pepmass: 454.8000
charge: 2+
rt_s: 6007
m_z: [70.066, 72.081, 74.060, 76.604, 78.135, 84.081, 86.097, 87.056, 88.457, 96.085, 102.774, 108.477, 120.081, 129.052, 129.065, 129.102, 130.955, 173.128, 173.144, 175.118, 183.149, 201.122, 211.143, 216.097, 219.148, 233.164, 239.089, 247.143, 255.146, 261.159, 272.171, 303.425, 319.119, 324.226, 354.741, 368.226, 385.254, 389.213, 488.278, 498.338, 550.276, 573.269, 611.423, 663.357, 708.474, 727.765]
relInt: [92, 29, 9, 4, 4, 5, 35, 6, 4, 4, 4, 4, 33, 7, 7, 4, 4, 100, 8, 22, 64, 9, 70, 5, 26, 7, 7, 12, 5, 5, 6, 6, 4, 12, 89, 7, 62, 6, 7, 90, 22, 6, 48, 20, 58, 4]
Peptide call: SIPLLPLR
Certainty: 0.98
Could also be: nothing close
PTMs: none
Elemental formula: C43H77N11O10
Theoretical neutral mass: 907.5855 Da
Mass error: -0.0 ppm
Cleavages seen: 5 of 7
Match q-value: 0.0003
Species: Bacillus atrophaeus
Stretches of unproven order: S1-I2, P6-L7
Explained peaks: 175.118 y1, 385.254 y3, 498.338 y4, 611.423 y5, 708.474 y6, 354.741 y6^2+, 201.122 b2, 368.226 y3-17, 173.128 a2, 183.149 int(IP-28), 211.143 int(IP), 324.226 int(IPL), 70.066 immonium P, 86.097 immonium L/I

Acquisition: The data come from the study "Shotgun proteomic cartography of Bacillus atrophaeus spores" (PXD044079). Sample source (organism): Bacillus atrophaeus ATCC 9372. The sample: strain: ATCC 9372; material: spores; extract: SDS-PAGE single band, trypsin digest. The protease here was trypsin. Spectrometer: Q Exactive HF.